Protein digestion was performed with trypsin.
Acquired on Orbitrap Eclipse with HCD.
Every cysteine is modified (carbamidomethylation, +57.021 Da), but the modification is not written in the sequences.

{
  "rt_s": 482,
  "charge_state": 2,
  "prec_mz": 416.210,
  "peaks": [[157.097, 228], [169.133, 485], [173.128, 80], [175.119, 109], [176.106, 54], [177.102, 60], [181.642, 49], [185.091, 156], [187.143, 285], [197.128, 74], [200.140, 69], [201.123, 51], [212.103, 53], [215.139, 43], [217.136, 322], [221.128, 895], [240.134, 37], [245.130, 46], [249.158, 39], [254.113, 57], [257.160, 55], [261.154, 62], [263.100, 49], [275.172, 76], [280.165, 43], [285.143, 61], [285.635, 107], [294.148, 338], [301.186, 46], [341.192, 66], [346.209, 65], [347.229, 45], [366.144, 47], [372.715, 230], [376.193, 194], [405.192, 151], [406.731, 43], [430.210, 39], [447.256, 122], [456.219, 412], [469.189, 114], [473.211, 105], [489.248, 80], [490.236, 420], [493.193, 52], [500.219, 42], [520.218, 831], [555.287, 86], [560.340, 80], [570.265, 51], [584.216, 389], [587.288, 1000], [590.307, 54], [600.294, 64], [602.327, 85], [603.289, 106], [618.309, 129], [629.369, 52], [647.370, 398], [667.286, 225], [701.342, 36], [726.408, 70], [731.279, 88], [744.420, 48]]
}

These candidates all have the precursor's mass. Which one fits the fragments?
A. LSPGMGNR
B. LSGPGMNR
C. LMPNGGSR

Option C.

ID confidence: firm
Explained peaks:
* 175.119 = y1
* 376.193 = y4
* 490.236 = y5
* 587.288 = y6
* 294.148 = y6^2+
* 245.130 = b2
* 570.265 = b6
* 473.211 = y5-NH3
* 285.143 = y6-H2O^2+
* 285.635 = y6-NH3^2+
* 217.136 = a2